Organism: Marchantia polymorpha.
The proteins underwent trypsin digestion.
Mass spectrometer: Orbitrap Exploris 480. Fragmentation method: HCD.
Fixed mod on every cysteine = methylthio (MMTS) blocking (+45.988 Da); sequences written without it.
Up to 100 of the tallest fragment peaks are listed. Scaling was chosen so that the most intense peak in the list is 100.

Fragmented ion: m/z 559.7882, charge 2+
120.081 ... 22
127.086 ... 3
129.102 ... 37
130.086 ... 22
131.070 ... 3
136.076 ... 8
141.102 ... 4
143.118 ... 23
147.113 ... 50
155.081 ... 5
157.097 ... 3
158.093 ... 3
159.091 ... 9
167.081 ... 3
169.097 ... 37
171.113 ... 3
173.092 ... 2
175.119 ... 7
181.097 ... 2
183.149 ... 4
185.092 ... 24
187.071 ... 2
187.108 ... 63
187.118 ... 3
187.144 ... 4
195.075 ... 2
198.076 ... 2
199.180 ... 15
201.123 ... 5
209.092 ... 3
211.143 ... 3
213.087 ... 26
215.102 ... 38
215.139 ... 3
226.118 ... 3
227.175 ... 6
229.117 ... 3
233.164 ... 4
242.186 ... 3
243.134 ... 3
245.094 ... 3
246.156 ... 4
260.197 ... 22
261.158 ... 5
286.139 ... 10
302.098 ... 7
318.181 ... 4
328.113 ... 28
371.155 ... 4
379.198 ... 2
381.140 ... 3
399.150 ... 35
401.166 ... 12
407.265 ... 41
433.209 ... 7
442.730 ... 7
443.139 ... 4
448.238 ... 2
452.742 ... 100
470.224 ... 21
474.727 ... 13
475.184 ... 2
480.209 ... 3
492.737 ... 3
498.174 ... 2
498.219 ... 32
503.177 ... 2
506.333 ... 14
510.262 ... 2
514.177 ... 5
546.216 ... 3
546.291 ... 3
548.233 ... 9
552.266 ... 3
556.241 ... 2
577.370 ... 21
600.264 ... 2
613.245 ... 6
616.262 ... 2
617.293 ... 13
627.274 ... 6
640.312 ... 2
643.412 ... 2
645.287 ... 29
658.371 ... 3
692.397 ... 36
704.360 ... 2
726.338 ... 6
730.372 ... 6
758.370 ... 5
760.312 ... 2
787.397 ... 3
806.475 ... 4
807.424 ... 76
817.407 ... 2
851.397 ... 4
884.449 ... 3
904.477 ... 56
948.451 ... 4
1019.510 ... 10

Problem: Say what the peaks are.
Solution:
ion	m/z
y1	147.11
y2	260.20
y3	407.27
y4	506.33
y5	577.37
y6	692.40
y7	807.42
y8	904.48
y8²⁺	452.74
y9	1019.51
b2	215.10
b6	613.25
y1-H2O	129.10
y1-NH3	130.09
y2-H2O	242.19
a2	187.11
int. AV-CO	143.12
int. AV	171.11
int. DP-CO	185.09
int. DA	187.07
int. DP	213.09
int. FL-CO	233.16
int. FL	261.16
int. DAV	286.14
int. DDA	302.10
int. AVF	318.18
int. DPD	328.11
int. PDDA	399.15
int. DDAV	401.17
int. DAVF	433.21
int. DPDD	443.14
int. PDDAV	498.22
int. PDDAVF	645.29
Imm-F	120.08

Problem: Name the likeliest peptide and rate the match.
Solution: {"VDPDDAVFLK": "almost certain"}

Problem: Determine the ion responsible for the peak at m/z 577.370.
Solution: m/z 577.370 is assigned as y5, that is, the last 5 residues (AVFLK), charge 1+.

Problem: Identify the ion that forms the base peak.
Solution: The signal at m/z 452.742 is annotated y8²⁺: the last 8 residues (PDDAVFLK), charge 2+.

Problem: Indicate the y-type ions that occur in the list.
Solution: y1, y2, y3, y4, y5, y6, y7, y8 and y9.